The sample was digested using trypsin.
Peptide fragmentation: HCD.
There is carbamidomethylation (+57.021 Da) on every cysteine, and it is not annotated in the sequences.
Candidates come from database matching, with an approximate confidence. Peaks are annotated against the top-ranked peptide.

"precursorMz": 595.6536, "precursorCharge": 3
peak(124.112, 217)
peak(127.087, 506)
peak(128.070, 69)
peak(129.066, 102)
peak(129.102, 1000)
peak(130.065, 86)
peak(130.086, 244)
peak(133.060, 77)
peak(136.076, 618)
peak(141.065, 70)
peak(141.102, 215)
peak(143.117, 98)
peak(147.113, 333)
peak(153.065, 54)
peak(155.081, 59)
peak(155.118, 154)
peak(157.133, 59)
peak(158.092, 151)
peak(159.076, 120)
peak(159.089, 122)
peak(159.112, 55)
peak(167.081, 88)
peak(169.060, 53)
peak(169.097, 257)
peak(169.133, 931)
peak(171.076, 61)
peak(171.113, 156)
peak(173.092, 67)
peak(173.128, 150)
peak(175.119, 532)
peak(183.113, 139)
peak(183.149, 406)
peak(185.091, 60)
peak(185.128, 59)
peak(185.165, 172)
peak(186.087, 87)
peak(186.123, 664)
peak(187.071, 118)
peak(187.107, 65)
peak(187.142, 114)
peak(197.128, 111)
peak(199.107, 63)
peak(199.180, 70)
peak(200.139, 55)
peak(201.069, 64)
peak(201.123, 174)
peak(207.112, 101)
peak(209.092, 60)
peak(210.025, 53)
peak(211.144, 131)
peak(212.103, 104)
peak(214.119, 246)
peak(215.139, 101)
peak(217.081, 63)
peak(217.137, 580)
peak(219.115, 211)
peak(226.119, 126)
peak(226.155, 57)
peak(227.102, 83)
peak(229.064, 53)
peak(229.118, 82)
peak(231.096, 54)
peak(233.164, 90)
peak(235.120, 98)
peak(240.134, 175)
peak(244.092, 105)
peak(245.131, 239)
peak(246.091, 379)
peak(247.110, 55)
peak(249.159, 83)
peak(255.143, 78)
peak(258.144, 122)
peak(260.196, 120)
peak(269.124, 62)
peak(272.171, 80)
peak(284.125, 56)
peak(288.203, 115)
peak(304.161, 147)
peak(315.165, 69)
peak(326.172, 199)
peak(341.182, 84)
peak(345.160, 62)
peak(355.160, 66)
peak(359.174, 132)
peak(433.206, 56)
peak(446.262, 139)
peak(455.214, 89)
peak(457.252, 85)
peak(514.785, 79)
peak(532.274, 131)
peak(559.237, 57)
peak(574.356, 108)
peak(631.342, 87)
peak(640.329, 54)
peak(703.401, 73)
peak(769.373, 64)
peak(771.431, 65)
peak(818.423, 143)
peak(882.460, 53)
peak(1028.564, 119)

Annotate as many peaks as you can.
y1-H2O+	129.102
y1-NH3+	130.086
y1+	147.113
a2+	217.137
b2+	245.131
y2+	260.196
b3+	359.174
y4+	446.262
y8-H2O++	457.252
y9++	514.785
y5+	574.356
y6+	703.401
y7+	818.423
y9+	1028.564

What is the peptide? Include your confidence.
IMNVIGEPIDEKGELK, 99%

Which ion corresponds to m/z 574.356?
At m/z 574.356: y5+, corresponding to the last 5 residues (KGELK), charge 1+.

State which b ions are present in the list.
b2 and b3.

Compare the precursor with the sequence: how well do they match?
theoretical_mz=595.6536; error=0.0 ppm.